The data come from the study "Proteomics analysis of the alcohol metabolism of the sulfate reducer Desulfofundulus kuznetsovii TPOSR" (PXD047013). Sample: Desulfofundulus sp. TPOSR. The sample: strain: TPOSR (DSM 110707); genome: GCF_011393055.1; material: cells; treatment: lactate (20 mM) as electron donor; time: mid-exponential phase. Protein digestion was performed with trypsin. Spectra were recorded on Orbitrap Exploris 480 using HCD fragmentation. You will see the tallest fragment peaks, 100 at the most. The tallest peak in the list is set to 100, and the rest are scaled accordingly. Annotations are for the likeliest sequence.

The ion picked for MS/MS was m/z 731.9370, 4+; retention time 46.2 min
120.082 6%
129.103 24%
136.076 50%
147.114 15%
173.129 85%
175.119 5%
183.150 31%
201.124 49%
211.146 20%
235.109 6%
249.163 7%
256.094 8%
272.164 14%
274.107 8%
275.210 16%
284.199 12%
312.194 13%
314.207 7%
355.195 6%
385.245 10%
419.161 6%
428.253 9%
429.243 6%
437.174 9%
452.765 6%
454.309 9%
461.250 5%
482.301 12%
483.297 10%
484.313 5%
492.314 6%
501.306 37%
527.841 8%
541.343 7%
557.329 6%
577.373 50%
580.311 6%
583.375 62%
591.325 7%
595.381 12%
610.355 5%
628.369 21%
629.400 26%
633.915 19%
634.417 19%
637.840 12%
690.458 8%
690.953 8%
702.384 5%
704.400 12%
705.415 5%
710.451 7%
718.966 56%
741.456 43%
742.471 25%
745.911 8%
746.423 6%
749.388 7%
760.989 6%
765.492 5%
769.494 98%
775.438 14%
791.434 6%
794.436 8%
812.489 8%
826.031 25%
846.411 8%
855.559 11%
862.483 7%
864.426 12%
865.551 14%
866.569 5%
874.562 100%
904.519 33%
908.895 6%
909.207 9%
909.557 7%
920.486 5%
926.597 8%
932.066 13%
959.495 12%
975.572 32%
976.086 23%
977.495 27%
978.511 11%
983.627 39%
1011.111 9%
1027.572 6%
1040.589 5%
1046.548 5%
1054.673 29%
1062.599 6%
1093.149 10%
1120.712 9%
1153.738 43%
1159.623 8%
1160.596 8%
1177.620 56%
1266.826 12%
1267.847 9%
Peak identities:
| m/z | ion |
|---|---|
| 129.103 | y1-H2O |
| 136.076 | imm. Y |
| 147.114 | y1 |
| 173.129 | a2 |
| 183.150 | internal-PL-CO |
| 201.124 | b2 |
| 211.146 | internal-PL |
| 235.109 | internal-YA |
| 256.094 | internal-ASD-H2O |
| 272.164 | internal-LTG |
| 274.107 | internal-ASD |
| 275.210 | y2 |
| 284.199 | internal-GLI |
| 312.194 | internal-PLT |
| 314.207 | b3 |
| 385.245 | y11+++ |
| 428.253 | internal-LDKA |
| 429.243 | b4 |
| 452.765 | b8++ |
| 482.301 | internal-PLTGL |
| 483.297 | y4-H2O |
| 492.314 | y9++ |
| 501.306 | y4 |
| 527.841 | y10++ |
| 557.329 | b5 |
| 577.373 | y11++ |
| 580.311 | b11-H2O++ |
| 583.375 | y17+++ |
| 595.381 | internal-PLTGLI |
| 610.355 | b6-H2O |
| 628.369 | b6 |
| 629.400 | y5 |
| 633.915 | y12++ |
| 634.417 | y12++ 13C |
| 637.840 | b12++ |
| 690.458 | y13++ |
| 690.953 | y13++ 13C |
| 710.451 | y14-NH3++ |
| 718.966 | y14++ |
| 741.456 | b7 |
| 760.989 | y15-NH3++ |
| 769.494 | y15++ |
| 826.031 | y16++ |
| 855.559 | y7 |
| 865.551 | y17-H2O++ |
| 874.562 | y17++ |
| 904.519 | b8 |
| 926.597 | y8 |
| 932.066 | y18++ |
| 975.572 | y19++ |
| 983.627 | y9 |
| 1011.111 | y20++ |
| 1054.673 | y10 |
| 1062.599 | b10 |
| 1153.738 | y11 |
| 1159.623 | b11-H2O |
| 1160.596 | b11-NH3 |
| 1177.620 | b11 |
| 1266.826 | y12 |
Putative peptide: SLLDKALYASDPLTGLIVAGALIKPEKK
Conf.: 99%
Competing matches: none
Modified residues: none
Formula: C135H230N32O39
Share of listed intensity explained: 79%
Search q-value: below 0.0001
Protein match: HD/PDEase domain-containing protein (SAMN02745219_00602, A0A1M6C5E8)
Residues the ladder does not order: S1-L2, P25-E26